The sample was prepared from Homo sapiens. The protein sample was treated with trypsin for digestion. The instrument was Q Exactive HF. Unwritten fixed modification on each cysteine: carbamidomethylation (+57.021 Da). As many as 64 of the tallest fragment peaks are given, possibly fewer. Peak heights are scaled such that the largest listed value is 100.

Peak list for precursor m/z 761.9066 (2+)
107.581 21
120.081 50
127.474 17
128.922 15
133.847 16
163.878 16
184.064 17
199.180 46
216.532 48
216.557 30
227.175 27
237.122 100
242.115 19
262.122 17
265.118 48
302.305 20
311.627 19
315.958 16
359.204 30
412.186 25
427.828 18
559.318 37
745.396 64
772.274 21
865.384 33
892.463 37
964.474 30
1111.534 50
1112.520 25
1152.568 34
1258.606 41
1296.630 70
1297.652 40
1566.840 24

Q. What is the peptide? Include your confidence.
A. LLSGPYFWSLPSR
Estimated probability: 0.99

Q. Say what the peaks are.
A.
ion	m/z
F immonium	120.08
a2	199.18
b2	227.18
y3	359.20
y5	559.32
y6	745.40
y7	892.46
y9	1152.57
y11	1296.63

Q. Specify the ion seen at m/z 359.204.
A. The identity of the m/z 359.204 peak is y3: the last 3 residues (PSR), charge 1+.

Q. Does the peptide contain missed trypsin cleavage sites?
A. Missed cleavages: none.

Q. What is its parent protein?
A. Basement membrane-specific heparan sulfate proteoglycan core protein (HSPG2, P98160), residues 984 to 996.

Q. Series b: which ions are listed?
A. b2.